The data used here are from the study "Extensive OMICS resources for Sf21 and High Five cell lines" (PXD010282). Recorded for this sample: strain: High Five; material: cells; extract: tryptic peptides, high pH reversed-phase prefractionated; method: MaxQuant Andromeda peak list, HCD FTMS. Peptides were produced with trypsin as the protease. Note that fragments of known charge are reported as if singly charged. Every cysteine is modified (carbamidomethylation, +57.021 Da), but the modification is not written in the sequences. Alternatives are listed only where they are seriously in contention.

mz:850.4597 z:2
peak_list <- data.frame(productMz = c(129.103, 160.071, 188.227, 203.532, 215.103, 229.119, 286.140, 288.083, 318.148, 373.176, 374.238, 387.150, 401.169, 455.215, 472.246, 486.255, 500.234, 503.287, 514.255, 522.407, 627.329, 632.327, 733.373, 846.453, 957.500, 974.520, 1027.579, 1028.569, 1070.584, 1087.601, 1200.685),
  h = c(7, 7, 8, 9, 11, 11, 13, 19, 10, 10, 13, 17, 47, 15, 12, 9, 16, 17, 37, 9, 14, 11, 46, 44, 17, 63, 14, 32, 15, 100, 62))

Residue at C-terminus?
Residue: lysine (K).

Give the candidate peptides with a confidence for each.
  VDGDLLLQITEENLK: firm

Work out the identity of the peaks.
y1-H2O 129.103
b2 215.103
DL internal 229.119
GDL internal 286.140
DGD internal 288.083
y3 374.238
b4 387.150
DGDL internal 401.169
y4-NH3 486.255
b5 500.234
y4 503.287
y5 632.327
y6 733.373
y7 846.453
y8-NH3 957.500
y8 974.520
y9-NH3 1070.584
y9 1087.601
y10 1200.685

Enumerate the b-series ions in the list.
b2, b4 and b5.

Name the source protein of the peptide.
ADP-ribosyl cyclase/cyclic ADP-ribose hydrolase (LOC113505767, A0A7E5WU66, Trichoplusia ni), residues 903 to 917.